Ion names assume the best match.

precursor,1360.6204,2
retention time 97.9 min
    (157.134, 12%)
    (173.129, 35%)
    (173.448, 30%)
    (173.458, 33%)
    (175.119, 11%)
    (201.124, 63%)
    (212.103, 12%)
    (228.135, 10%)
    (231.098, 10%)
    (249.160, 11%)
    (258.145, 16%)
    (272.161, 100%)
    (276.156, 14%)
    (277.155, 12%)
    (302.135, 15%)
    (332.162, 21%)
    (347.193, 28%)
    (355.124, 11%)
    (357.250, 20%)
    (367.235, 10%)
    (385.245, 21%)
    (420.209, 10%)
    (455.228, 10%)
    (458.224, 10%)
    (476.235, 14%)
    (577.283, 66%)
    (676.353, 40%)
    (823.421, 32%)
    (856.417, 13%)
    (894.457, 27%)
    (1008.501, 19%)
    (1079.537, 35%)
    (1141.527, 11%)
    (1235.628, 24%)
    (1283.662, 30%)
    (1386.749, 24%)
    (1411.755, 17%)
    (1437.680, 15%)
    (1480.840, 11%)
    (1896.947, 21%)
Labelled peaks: y2 +EK 276.156; y3 +A 347.193; y4 +E 476.235; y5 +T 577.283; y6 +V 676.353; y7 +F 823.421; y8 +A 894.457; y9 +N 1008.501; y10 +A 1079.537; y12 +GV 1235.628; y14 +SD 1437.680; b2 +TV 201.124; b3 +A 272.161; b4 +I 385.245; y2-H2O 258.145; y4-H2O 458.224; b4-H2O 367.235; a2 173.129; a4 357.250; GVA internal 228.135; TE internal 231.098; TEA internal 302.135; IMS internal 332.162
Proposed peptide: TVAIMSNNSSDYSDGVANAFVTEAEK, very high, 99%
Monoisotopic mass: 2719.2283 Da; Error: -0.8 ppm; Intensity explained: 70%; Backbone bonds with an ion: 14 of 25; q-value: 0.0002; Protein: Receptor family ligand-binding protein (HMPREF0397_0475, D5RB90); Protein's organism: Fusobacterium nucleatum; Residues the ladder does not order: T1-V2, M5-Y12, S13-D14, G15-V16, E25-K26

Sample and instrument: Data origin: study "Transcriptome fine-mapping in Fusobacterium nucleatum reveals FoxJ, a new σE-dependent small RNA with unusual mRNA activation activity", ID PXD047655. Sample species: Fusobacterium nucleatum subsp. nucleatum ATCC 23726. Enzymatic digestion was performed using trypsin. Instrument: Orbitrap Fusion (fragmentation by HCD).